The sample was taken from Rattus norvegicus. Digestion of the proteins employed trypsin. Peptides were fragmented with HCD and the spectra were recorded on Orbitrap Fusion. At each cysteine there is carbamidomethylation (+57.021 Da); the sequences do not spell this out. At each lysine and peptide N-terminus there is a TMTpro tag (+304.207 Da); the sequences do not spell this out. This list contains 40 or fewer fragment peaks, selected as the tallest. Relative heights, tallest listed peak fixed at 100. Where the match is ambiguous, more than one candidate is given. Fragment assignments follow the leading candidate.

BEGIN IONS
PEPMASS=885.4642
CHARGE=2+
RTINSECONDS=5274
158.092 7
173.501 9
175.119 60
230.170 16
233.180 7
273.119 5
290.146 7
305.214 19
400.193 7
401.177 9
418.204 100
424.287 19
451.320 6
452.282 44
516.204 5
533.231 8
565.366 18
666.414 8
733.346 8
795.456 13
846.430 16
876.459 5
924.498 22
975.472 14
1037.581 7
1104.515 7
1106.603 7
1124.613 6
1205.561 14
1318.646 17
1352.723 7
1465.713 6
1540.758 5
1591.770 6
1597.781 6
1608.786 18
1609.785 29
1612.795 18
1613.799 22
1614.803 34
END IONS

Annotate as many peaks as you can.
158.092 [y(1)-NH3], 175.119 [y(1)], 273.119 [y(2)-NH3], 290.146 [y(2)], 305.214 [whole tag], 400.193 [y(3)-H2O], 401.177 [y(3)-NH3], 418.204 [y(3)], 424.287 [a(1)], 452.282 [b(1)], 516.204 [y(4)-NH3], 533.231 [y(4)], 565.366 [b(2)], 666.414 [b(3)], 733.346 [y(6)], 795.456 [b(4)], 846.430 [y(7)], 876.459 [p-H2O++], 924.498 [b(5)], 975.472 [y(8)], 1037.581 [b(6)], 1104.515 [y(9)], 1106.603 [b(7)-H2O], 1124.613 [b(7)], 1205.561 [y(10)], 1318.646 [y(11)], 1352.723 [b(9)]

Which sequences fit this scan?
FLTEELSLDQDR
Confidence in the match: very strong

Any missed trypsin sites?
No.

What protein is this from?
D-dopachrome decarboxylase (Ddt, P80254), residues 84 to 95.

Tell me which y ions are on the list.
y1, y2, y3, y4, y6, y7, y8, y9, y10 and y11.